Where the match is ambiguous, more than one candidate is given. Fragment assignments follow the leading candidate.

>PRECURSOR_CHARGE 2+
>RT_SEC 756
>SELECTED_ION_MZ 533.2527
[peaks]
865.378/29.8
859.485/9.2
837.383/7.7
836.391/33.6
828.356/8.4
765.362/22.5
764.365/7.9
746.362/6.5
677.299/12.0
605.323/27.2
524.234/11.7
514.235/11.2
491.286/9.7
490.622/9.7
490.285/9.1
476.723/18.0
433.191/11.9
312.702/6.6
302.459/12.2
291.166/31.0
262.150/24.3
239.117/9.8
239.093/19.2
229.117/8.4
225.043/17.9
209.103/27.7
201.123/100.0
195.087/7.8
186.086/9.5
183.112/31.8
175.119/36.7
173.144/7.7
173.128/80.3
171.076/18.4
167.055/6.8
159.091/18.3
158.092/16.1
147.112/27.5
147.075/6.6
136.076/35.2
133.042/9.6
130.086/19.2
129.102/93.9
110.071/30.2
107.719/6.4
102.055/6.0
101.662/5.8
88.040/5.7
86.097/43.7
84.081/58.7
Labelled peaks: 175.119 = y1 +R, 262.150 = y2 +S, 514.235 = y4 +HD, 677.299 = y5 +Y, 865.378 = y7 +ST, 433.191 = y7++, 201.123 = b2 +SL, 158.092 = y1-NH3, 183.112 = b2-H2O, 173.128 = a2, 86.097 = imm(L/I), 88.040 = imm(D), 110.071 = imm(H), 136.076 = imm(Y)
Sequence: SLSTYHDSR
Conf.: confident, 99%
Also possible: none close
Modifications: none | Monoisotopic mass: 1064.4887 Da | Matched intensity: 43% | Protein: Septin (A0A7M7Q455) | Species: Nasonia vitripennis

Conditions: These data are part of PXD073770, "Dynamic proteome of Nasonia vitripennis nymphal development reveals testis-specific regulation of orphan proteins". The sample material stems from Nasonia vitripennis. The digestion used trypsin. Instrument | Q Exactive HF.